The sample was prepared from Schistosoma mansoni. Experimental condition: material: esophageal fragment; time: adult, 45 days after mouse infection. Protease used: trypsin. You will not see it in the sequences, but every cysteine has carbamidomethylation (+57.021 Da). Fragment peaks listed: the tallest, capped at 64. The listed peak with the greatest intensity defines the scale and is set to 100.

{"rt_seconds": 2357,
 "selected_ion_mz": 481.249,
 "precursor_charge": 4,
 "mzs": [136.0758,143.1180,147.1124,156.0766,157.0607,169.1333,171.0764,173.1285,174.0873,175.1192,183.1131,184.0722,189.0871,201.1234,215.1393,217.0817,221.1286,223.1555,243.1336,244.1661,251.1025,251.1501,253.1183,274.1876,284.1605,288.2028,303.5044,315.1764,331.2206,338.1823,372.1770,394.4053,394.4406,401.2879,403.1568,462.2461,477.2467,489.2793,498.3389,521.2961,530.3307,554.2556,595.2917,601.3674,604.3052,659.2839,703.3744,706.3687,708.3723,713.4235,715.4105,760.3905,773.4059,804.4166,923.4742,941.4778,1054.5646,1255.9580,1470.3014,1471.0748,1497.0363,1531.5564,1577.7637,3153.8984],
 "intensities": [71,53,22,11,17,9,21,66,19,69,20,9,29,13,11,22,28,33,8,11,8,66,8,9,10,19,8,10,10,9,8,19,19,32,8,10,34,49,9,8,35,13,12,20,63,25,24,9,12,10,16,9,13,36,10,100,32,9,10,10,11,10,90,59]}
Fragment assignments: 175.1192 [y1 +R]; 274.1876 [y2 +V]; 489.2793 [y4 +NT]; 604.3052 [y5 +D]; 703.3744 [y6 +V]; 804.4166 [y7 +T]; 941.4778 [y8 +H]; 1054.5646 [y9 +I]; 923.4742 [y8-H2O]; 184.0722 [b2-H2O]; 174.0873 [a2]; 338.1823 [internal SLH]
Rank 1: NSLSESLHIHTVDNTVR
Assignment confidence: very high, 99%
Modified residues: none
Matched intensity: 28%
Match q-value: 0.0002